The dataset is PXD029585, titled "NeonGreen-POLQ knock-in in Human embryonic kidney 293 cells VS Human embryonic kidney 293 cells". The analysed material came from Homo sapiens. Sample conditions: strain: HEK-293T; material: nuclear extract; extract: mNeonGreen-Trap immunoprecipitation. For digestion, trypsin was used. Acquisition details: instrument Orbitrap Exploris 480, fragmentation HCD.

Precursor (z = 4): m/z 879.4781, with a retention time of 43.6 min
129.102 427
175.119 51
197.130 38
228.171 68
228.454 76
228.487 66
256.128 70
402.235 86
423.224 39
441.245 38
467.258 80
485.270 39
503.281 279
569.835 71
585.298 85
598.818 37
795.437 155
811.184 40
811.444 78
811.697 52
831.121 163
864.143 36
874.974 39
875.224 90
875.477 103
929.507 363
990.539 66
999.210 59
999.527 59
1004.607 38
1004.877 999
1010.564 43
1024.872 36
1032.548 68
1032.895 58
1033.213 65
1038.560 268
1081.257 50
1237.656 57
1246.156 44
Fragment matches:
175.119,y1
197.130,PV internal
228.171,VK internal
256.128,b3-H2O
402.235,b4
423.224,PEPV internal
485.270,b5-H2O
503.281,b5
569.835,y10^2
831.121,y23^3
864.143,y24^3
874.974,parent-H2O^4
875.224,parent-NH3^4
875.477,parent-NH3^4 13C
929.507,y26^3
1004.877,y28^3
1038.560,y29^3
1081.257,y30^3
1237.656,y23-NH3^2
1246.156,y23^2
Match: SSVKTPEPVVPTAPELRPSTSTDRPVTPKPTSR
Confidence: good, 90%
PTMs: none | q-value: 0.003 | Species: Homo sapiens | Order taken from the database: S1-V3, P6-E7, P8-V9, P11-D23, R24-S32